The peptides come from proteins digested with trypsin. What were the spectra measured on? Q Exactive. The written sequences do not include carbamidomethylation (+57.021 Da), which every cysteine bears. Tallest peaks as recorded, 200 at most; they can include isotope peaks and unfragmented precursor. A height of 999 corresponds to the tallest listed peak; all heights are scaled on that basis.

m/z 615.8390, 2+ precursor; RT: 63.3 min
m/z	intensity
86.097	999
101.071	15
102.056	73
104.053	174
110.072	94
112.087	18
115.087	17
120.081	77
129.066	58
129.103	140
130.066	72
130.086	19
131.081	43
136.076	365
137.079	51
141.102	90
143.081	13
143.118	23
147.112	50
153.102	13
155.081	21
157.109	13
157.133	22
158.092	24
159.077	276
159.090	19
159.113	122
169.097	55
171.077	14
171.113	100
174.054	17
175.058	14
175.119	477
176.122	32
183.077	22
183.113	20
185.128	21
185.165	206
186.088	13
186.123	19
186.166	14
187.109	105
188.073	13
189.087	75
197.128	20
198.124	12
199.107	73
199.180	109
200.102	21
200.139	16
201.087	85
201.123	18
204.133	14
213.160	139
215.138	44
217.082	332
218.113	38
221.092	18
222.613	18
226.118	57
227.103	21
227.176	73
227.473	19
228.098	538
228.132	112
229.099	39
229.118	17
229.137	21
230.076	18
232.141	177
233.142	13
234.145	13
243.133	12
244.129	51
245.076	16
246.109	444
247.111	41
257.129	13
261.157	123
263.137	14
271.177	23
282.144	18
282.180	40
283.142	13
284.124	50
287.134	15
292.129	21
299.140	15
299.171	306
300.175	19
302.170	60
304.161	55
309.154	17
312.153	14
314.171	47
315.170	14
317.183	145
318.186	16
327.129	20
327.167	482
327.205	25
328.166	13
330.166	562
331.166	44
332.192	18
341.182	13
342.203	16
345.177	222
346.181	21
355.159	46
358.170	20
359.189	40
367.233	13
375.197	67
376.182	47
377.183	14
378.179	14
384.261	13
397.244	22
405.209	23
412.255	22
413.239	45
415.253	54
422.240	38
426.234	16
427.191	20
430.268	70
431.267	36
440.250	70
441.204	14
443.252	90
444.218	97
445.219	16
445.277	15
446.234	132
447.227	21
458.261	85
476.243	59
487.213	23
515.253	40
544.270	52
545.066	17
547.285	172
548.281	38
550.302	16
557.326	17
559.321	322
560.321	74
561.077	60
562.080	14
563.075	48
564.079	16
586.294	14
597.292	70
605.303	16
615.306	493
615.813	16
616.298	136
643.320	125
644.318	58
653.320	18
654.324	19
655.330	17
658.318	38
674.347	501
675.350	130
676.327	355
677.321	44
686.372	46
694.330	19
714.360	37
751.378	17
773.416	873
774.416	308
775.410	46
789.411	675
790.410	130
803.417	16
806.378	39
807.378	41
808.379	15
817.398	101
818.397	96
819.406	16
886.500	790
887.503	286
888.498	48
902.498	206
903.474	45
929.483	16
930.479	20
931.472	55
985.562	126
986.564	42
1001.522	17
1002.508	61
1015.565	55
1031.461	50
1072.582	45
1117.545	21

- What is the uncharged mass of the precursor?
  It comes to 1229.663 Da, via (m/z − 1.00728) × 2.

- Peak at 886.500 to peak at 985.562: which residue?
  The gap comes to 99.062. The residue that fits is valine (V), residue mass 99.068.

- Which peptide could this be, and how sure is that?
  TGSVIVDLAAER
Chance of being right: 0.99

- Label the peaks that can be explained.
  86.097 is immonium L/I | 102.056 is immonium E | 112.087 is immonium R-NH3 | 115.087 is int AA-CO | 131.081 is a2 | 143.081 is int AA | 157.109 is y1-H2O | 157.133 is int LA-CO | 158.092 is y1-NH3 | 159.077 is b2 | 159.113 is int SV-CO | 169.097 is int SV-H2O | 175.119 is y1 | 176.122 is y1 isotope | 183.077 is int AE-H2O | 185.128 is int LA | 185.165 is int VI-CO | 186.166 is int VI-CO isotope | 187.109 is int SV | 201.087 is int AE | 201.123 is int DL-CO | 213.160 is int VI | 218.113 is a3 | 226.118 is int GSV-H2O | 228.098 is b3-H2O | 229.099 is b3-H2O isotope | 229.118 is int DL | 244.129 is int GSV | 246.109 is b3 | 247.111 is b3 isotope | 287.134 is y2-NH3 | 304.161 is y2 | 317.183 is a4 | 318.186 is a4 isotope | 327.167 is b4-H2O | 328.166 is b4-H2O isotope | 345.177 is b4 | 346.181 is b4 isotope | 358.170 is y3-NH3 | 375.197 is y3 | 430.268 is a5 | 431.267 is a5 isotope | 440.250 is b5-H2O | 446.234 is y4 | 458.261 is b5 | 557.326 is b6 | 559.321 is y5 | 560.321 is y5 isotope | 674.347 is y6 | 675.350 is y6 isotope | 773.416 is y7 | 774.416 is y7 isotope | 886.500 is y8 | 887.503 is y8 isotope | 888.498 is y8 2nd isotope | 985.562 is y9 | 986.564 is y9 isotope

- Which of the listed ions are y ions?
  y1, y2, y3, y4, y5, y6, y7, y8 and y9.

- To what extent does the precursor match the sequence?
  The calculated value is m/z 615.8381, and the resulting error is +1.5 ppm.